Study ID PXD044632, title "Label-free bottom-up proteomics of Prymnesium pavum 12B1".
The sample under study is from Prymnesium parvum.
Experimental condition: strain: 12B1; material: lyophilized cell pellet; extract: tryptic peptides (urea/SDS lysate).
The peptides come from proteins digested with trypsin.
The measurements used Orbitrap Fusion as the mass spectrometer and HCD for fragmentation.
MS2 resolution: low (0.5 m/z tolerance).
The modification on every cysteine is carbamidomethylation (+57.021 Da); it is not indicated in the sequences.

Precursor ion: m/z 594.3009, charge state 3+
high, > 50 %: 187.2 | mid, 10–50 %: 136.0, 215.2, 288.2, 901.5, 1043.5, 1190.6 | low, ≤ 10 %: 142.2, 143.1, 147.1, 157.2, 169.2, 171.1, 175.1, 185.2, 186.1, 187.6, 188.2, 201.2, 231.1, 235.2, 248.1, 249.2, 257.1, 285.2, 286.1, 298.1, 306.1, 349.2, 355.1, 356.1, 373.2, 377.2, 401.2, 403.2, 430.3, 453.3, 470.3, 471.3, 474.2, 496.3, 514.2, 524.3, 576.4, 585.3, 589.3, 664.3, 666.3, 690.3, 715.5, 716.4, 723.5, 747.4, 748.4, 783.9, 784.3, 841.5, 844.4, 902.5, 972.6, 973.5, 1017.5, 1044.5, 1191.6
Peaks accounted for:
mz,ion
175.1,y1
288.2,y2
403.2,y3
589.3,y5
690.3,y6
747.4,y7
844.4,y8
901.5,y9
972.6,y10
1043.5,y11
1190.6,y12
664.3,y13++
783.9,y16++
215.2,b2
157.2,y1-H2O
187.2,a2
902.5,y9 isotope
973.5,y10 isotope
1044.5,y11 isotope
1191.6,y12 isotope
Hits: {"TIAPAHFAAGPGTADDLR": "high"}
Modified residues: none
Precursor mass error: -5.3 ppm
Backbone bonds with an ion: 13 of 17
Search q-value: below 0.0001